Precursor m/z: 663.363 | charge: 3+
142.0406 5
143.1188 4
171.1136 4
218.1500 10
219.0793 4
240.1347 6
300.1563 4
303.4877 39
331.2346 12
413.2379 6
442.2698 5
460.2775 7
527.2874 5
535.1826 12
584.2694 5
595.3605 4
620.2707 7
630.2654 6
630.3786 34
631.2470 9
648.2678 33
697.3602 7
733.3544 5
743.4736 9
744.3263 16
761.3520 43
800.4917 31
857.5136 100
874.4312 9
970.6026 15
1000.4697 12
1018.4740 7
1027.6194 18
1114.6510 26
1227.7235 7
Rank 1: M[+15.9949]ANSDILLSGLGGLGLEIAK
Certainty: 0.99
Explained intensity: 88%
Bonds covered: 14 of 19
Species: Drosophila melanogaster
Measured neutral mass: 1987.067 Da
Order taken from the database: M1-A2, N3-D5, G15-L16, A19-K20
What each peak is:
internal-GL-28 143.1188
internal-GL 171.1136
y2 218.1500
b2 219.0793
internal-GLE 300.1563
y3 331.2346
internal-LGLE 413.2379
y4-18 442.2698
y4 460.2775
b5 535.1826
b6-64 584.2694
a6 620.2707
b6-18 630.2654
y6 630.3786
b6-17 631.2470
b6 648.2678
a7 733.3544
y7 743.4736
b7-17 744.3263
b7 761.3520
y8 800.4917
y9 857.5136
b8 874.4312
y10 970.6026
b10-18 1000.4697
b10 1018.4740
y11 1027.6194
y12 1114.6510
y13 1227.7235

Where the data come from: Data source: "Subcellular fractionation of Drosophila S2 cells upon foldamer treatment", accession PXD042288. The sample analysed here came from Drosophila melanogaster. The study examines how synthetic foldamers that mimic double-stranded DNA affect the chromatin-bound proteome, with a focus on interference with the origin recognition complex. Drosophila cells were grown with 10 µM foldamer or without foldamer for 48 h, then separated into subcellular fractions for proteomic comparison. Experimental condition: material: cultured cells; medium: Schneider's Drosophila medium; time: 48 h. Proteolysis was carried out with trypsin. Mass spectrometer Q Exactive HF, fragmentation HCD.